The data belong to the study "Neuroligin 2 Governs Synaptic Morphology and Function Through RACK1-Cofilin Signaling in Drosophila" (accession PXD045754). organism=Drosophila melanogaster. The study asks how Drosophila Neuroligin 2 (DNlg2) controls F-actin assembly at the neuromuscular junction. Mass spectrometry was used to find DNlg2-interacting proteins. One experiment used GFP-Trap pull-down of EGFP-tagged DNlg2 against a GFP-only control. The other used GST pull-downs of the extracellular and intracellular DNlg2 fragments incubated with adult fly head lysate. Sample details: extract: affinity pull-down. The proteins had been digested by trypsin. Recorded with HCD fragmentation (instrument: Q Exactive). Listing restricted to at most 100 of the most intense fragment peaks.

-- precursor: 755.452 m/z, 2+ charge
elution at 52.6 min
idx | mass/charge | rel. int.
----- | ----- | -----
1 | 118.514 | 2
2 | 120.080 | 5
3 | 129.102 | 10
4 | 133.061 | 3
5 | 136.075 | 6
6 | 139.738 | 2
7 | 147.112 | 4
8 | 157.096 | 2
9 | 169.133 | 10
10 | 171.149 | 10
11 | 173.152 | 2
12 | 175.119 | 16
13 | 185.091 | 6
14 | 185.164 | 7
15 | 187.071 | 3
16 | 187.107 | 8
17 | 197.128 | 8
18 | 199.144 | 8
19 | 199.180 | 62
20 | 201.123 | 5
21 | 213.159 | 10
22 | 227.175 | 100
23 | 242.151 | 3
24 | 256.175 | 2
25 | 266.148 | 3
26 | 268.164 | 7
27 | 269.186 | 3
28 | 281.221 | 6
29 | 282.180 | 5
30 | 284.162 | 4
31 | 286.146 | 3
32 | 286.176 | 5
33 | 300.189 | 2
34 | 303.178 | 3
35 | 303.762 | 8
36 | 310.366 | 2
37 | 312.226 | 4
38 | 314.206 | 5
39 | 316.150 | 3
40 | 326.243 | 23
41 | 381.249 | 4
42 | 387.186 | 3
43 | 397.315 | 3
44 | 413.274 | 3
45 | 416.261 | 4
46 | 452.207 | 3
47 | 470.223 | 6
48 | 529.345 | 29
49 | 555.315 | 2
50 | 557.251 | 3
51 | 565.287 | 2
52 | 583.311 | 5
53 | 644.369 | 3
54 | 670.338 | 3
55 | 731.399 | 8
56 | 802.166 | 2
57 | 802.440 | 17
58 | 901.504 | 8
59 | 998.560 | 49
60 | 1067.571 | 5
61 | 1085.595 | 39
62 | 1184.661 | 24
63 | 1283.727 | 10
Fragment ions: y1+ 175.119, y2+ 303.178, y3+ 416.261, y4+ 529.345, y5+ 644.369, y6+ 731.399, y7+ 802.440, y8+ 901.504, y9+ 998.560, y10+ 1085.595, y11+ 1184.661, y12+ 1283.727, b2+ 227.175, b3+ 326.243, a2+ 199.180, int(SP-CO) 157.096, int(PV-CO) 169.133, int(VV-CO) 171.149, int(SP) 185.091, int(LV-CO) 185.164, int(VS) 187.107, int(PV) 197.128, int(VV) 199.144, int(LV) 213.159, int(IQ) 242.151, int(VSP-H2O) 266.148, int(PVA) 268.164, int(VSP) 284.162, int(VVS) 286.176, int(LVV) 312.226, int(SDL) 316.150, int(ASDL) 387.186, int(PVASD) 470.223, int(PVASDL) 583.311
Top candidate: ILVVSPVASDLIQR
Assignment confidence: 0.99
Could also be: n/a
Explained intensity: 82%; Cleavages seen: 12 of 13; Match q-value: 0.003; Source protein: Neuroligin (Nlg2, Q6NR70); Position in protein: 408-421; Protein's organism: Drosophila melanogaster; Neutral mass: 1508.889 Da; Termini: one end was not made by the enzyme; Residues the ladder does not order: none